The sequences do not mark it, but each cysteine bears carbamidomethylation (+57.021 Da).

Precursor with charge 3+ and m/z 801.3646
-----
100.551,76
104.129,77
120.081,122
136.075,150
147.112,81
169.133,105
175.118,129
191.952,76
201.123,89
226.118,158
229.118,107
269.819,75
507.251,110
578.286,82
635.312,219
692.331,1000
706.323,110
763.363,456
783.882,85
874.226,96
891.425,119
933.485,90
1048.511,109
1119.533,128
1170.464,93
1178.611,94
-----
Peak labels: 136.075: immonium Y | 175.118: y1+ | 201.123: internal-VE-CO | 229.118: internal-VE | 507.251: y5+ | 578.286: y6+ | 635.312: y7+ | 692.331: y8+ | 763.363: y9+ | 891.425: y10+ | 1119.533: y12+ | 1170.464: b10+
Assignment: LMYEGNPM(+15.99)SMIVEQAGGASSTGR
Estimated confidence: speculative
Alternatives: LM(+15.99)YEGNPMSMIVEQAGGASSTGR (speculative); LMYEGNPMSM(+15.99)IVEQAGGASSTGR (speculative)
The site of the modification is ambiguous.
Precursor neutral mass: 2401.072 Da

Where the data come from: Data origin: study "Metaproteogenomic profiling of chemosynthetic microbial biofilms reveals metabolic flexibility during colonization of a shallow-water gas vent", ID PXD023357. Sample details: organism: microbial mat metagenome (Epsilon- and Gammaproteobacteria); material: filamentous microbial biofilm; setting: shallow-water marine gas vent, about 3 m depth; extract: total protein, Laemmli buffer and urea, in-gel trypsin digest; method: label-free nanoLC-MS/MS, C18, Q Exactive HF, data-dependent acquisition. The protease here was trypsin.